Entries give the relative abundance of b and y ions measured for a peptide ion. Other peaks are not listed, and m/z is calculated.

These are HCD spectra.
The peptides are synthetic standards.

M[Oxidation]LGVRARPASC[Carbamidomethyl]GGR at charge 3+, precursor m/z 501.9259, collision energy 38
704.314|100 (y7)
175.119|46 (y1)
466.230|33 (y9^2)
536.225|33 (y5)
449.193|21 (y4)
289.162|17 (y3)
352.661|17 (y7^2)
607.262|17 (y6)
622.325|17 (y12^2)
400.732|12 (b7^2)
261.127|8 (b2)
544.281|8 (y10^2)
225.100|4 (y4^2)
430.711|4 (y8^2)
665.329|4 (b13^2)

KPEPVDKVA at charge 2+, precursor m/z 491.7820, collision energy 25
447.258|100 (b8^2)
794.441|64 (b7)
628.366|37 (y6)
854.462|37 (y8)
189.123|33 (y2)
666.346|32 (b6)
226.155|22 (b2)
427.735|20 (y8^2)
355.198|19 (b3)
757.409|18 (y7)
397.724|17 (b7^2)
551.319|9 (b5)
317.218|7 (y3)
432.245|3 (y4)
314.687|2 (y6^2)

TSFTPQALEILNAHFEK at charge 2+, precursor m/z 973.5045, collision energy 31
1509.806|100 (y13)
755.407|59 (y13^2)
1284.695|50 (y11)
1100.573|44 (y9)
1213.658|44 (y10)
858.447|38 (y7)
971.531|38 (y8)
560.283|35 (y4)
745.363|33 (y6)
437.203|26 (b4)
336.155|25 (b3)
423.224|22 (y3)
189.087|19 (b2)
631.320|18 (y5)
1412.753|10 (y12)
805.930|9 (y14^2)
276.155|6 (y2)
1610.854|6 (y14)
147.113|4 (y1)
534.256|3 (b5)
706.880|3 (y12^2)
733.352|2 (b7)
975.478|2 (b9)

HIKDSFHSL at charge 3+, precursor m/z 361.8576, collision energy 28
110.071|100 (Imm-H)
433.219|65 (b7^2)
251.150|50 (b2)
356.193|37 (y3)
132.102|31 (y1)
247.640|31 (b4^2)
219.134|26 (y2)
476.735|26 (b8^2)
728.373|14 (b6)
590.293|9 (y5)
705.320|8 (y6)
503.261|6 (y4)
417.211|5 (y7^2)
291.156|4 (b5^2)
473.753|4 (y8^2)
833.415|4 (y7)
190.126|3 (b3^2)
364.690|3 (b6^2)
379.245|3 (b3)
494.272|3 (b4)
295.650|1 (y5^2)
581.304|1 (b5)

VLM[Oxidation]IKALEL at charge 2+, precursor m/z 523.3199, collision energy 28
833.480|100 (y7)
132.102|43 (y1)
213.160|41 (b2)
686.445|37 (y6)
573.361|33 (y5)
473.786|27 (y8^2)
360.195|26 (b3)
914.538|26 (b8)
785.495|23 (b7)
672.411|14 (b6)
946.564|14 (y8)
473.279|8 (b4)
417.244|6 (y7^2)
457.773|6 (b8^2)
261.145|4 (y2)
601.374|3 (b5)

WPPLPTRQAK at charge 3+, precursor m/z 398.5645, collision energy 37
700.410|100 (y6)
350.709|30 (y6^2)
910.547|18 (y8)
147.113|15 (y1)
813.494|12 (y7)
603.357|8 (y5)
455.777|6 (y8^2)
407.251|5 (y7^2)
504.303|5 (y9^2)
502.310|3 (y4)
284.139|2 (b2)
346.208|2 (y3)
218.150|1 (y2)

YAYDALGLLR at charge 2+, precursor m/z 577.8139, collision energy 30
920.520|100 (y8)
235.108|63 (b2)
757.457|58 (y7)
458.309|48 (y4)
642.430|45 (y6)
571.393|32 (y5)
991.557|29 (y9)
175.119|6 (y1)
513.198|6 (b4)
288.203|5 (y2)
460.764|5 (y8^2)
398.171|4 (b3)
401.287|4 (y3)
584.235|3 (b5)

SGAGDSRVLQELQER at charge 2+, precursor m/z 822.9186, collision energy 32
629.349|100 (y10^2)
175.119|13 (y1)
545.304|10 (y4)
802.405|10 (y6)
1100.533|9 (b11)
915.489|7 (y7)
1014.558|7 (y8)
1213.617|5 (b12)
1470.718|5 (b14)
674.347|4 (y5)
843.432|4 (b9)
971.490|4 (b10)
550.770|3 (b11^2)
631.279|3 (b7)
304.162|2 (y2)
432.220|2 (y3)
730.348|2 (b8)
750.892|2 (y13^2)
779.403|2 (y14^2)
1341.676|2 (b13)
216.098|1 (b3)
585.833|1 (y9^2)

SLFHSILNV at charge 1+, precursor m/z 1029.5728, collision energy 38
572.283|100 (b5)
485.251|66 (b4)
201.123|50 (b2)
685.367|12 (b6)
682.388|6 (y6)
232.129|5 (y2)

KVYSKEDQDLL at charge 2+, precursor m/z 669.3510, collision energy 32
547.262|100 (b9^2)
1110.531|71 (y9)
1093.516|41 (b9)
228.171|27 (b2)
391.234|24 (b3)
603.804|24 (b10^2)
850.430|20 (b7)
978.489|20 (b8)
245.186|18 (y2)
478.266|18 (b4)
947.468|18 (y8)
1209.600|18 (y10)
860.436|12 (y7)
425.719|10 (b7^2)
489.748|10 (b8^2)
606.361|10 (b5)
735.404|10 (b6)
132.102|8 (y1)

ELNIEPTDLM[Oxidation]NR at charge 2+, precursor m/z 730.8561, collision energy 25
862.409|100 (y7)
357.177|42 (b3)
991.451|39 (y8)
470.261|15 (b4)
599.304|15 (b5)
243.134|8 (b2)
1104.535|7 (y9)
431.708|6 (y7^2)
549.281|4 (y4)
609.793|4 (y10^2)
1218.578|4 (y10)
436.197|3 (y3)
289.162|2 (y2)
496.229|2 (y8^2)
664.308|2 (y5)
765.356|2 (y6)

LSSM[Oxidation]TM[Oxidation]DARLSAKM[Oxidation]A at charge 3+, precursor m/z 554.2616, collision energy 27
730.831|100 (y13^2)
774.347|94 (y14^2)
432.242|54 (y8^2)
201.123|38 (b2)
613.797|33 (y11^2)
687.315|22 (y12^2)
237.090|14 (y2)
563.273|11 (y10^2)
798.301|8 (b7)
489.755|6 (y9^2)
712.847|6 (b13^2)
365.185|3 (y3)
396.723|3 (y7^2)
435.191|2 (b4)
436.222|2 (y4)